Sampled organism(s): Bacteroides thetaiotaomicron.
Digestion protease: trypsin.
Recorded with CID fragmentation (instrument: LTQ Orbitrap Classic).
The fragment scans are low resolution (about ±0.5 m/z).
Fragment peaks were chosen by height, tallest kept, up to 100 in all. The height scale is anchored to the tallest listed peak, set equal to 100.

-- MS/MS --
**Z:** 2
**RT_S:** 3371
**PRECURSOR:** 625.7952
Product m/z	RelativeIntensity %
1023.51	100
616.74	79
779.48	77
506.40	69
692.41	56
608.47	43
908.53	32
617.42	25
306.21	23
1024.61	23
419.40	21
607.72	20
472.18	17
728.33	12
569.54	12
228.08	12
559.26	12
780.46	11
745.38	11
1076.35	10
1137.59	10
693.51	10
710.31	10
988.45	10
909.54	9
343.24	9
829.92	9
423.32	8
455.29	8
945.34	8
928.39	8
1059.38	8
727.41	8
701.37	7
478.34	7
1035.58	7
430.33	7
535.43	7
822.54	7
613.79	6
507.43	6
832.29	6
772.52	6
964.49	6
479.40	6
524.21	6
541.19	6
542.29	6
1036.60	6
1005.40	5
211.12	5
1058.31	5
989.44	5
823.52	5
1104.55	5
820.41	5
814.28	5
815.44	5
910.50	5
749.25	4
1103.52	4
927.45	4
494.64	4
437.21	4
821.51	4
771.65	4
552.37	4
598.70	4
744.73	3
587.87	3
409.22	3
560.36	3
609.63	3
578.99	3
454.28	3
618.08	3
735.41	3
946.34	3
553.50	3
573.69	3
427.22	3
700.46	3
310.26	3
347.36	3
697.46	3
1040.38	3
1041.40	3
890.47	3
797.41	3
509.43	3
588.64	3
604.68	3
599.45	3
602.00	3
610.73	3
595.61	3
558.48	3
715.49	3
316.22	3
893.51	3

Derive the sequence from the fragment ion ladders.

Taking the precursor at m/z 625.7952 with its charge of 2+, we get a neutral mass of 1249.576 Da.

Take water plus a proton (19.018) as the start and read the y series from the C-terminus:
y2 306.21: +287.19 = possibly M + R, or T + W
y3 419.40: +113.19 = L/I
y4 506.40: +87.00 = S
y5 692.41: +186.01 = W
y6 779.48: +87.07 = S
y7 908.53: +129.05 = E
y8 1023.51: +114.98 = D
y9 1137.59: +114.08 = N
From the last y ion up to MH+: 112.99 = L/I

With a proton (1.007) as the starting point, the b ladder from the N-terminus reads:
b2 228.08: +227.07 = possibly A + R, or K/Q + V, or L/I + N
b3 343.24: +115.16 = D
b4 472.18: +128.94 = E
b5 559.26: +87.08 = S
b6 745.38: +186.12 = W
b8 945.34: +199.96 = possibly A + E, or C + P, or L/I + S, or T + V
From the final b ion to the full peptide (MH+, water subtracted): 287.23 = possibly M + R, or T + W

These steps get as far as LNDESWSL[287.19 Da], leaving the gaps open. I and L are not distinguished.

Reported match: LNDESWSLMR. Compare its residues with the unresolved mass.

287.19 = MR (calculated 287.142)
Peptide mass: 1249.576 Da (calculated).

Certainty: 99%
Explained peaks: y2 (306.21) | y3 (419.40) | y4 (506.40) | y5 (692.41) | y6 (779.48) | y7 (908.53) | y8 (1023.51) | y9 (1137.59) | y9^2 (569.54) | b2 (228.08) | b3 (343.24) | b4 (472.18) | b5 (559.26) | b6 (745.38) | b8 (945.34) | y7-18 (890.47) | b2-17 (211.12) | b4-18 (454.28) | b5-18 (541.19) | b6-18 (727.41) | b6-17 (728.33) | b7-17 (815.44) | b8-18 (927.45) | b8-17 (928.39) | p-18^2 (616.74) | y4 M+1 (507.43) | b5 M+1 (560.36) | y5 M+1 (693.51) | y6 M+1 (780.46) | y7 M+1 (909.54) | b8 M+1 (946.34) | y8 M+1 (1024.61)